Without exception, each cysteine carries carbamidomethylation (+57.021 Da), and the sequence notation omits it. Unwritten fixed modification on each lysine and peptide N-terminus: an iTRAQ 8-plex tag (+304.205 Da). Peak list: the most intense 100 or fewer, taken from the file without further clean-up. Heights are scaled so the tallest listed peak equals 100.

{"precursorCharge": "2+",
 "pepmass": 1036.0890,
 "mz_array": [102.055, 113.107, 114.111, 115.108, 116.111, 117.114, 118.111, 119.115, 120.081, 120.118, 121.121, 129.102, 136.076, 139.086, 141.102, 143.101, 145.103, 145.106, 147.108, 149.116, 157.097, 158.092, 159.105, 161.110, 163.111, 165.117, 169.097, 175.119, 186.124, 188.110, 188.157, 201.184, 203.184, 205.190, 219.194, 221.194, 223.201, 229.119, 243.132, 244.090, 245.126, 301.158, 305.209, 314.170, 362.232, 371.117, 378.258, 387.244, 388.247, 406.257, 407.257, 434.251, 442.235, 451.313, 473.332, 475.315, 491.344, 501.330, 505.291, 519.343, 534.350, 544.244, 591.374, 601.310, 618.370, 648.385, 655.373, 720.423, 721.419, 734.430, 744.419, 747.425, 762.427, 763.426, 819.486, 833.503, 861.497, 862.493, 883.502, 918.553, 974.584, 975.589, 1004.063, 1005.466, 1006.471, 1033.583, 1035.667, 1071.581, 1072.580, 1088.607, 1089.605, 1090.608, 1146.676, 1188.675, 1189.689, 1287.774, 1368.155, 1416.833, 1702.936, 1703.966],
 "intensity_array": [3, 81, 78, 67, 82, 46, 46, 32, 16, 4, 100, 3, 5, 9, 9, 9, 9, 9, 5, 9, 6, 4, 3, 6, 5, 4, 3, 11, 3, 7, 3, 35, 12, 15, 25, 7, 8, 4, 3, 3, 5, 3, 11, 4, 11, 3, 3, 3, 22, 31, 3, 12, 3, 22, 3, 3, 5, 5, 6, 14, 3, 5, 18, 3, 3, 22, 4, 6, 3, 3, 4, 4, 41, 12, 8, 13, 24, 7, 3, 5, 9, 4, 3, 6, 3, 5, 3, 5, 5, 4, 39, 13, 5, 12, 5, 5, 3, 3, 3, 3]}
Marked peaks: 451.313 [y1] | 655.373 [y3] | 406.257 [b1] | 519.343 [b2] | 648.385 [b3] | 762.427 [b4] | 861.497 [b5] | 974.584 [b6] | 1089.605 [b7] | 1188.675 [b8] | 534.350 [y2-CH4SO] | 591.374 [y3-CH4SO] | 819.486 [y5-CH4SO] | 918.553 [y6-CH4SO] | 1033.583 [y7-CH4SO] | 501.330 [b2-H2O] | 744.419 [b4-H2O] | 1072.580 [b7-NH3] | 491.344 [a2] | 734.430 [a4] | 833.503 [a5] | 314.170 [internal-DVV] | 102.055 [E immonium] | 305.209 [whole tag] | 113.107 [reporter] | 114.111 [reporter] | 115.108 [reporter] | 116.111 [reporter] | 117.114 [reporter] | 118.111 [reporter] | 119.115 [reporter] | 120.118 [reporter] | 121.121 [reporter] | 407.257 [b1 M+1] | 763.426 [b4 M+1] | 862.493 [b5 M+1] | 975.589 [b6 M+1] | 1090.608 [b7 M+1]
Proposed peptides: {"TLENVLDVVEGM[+15.9949]K": "99%"}
Modifications: oxidation on M12; Molecular formula: C76[13C]14H155N21[15N]2O29S; Error: +6.9 ppm; From protein: Mitochondria-targeted chaperonin (CPN60_1, B7FQ72)

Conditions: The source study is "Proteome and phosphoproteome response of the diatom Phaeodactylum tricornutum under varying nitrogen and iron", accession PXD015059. The sample material stems from Phaeodactylum tricornutum. Experimental condition: material: cells. The enzyme used for digestion was trypsin. Recorded on LTQ Orbitrap Velos.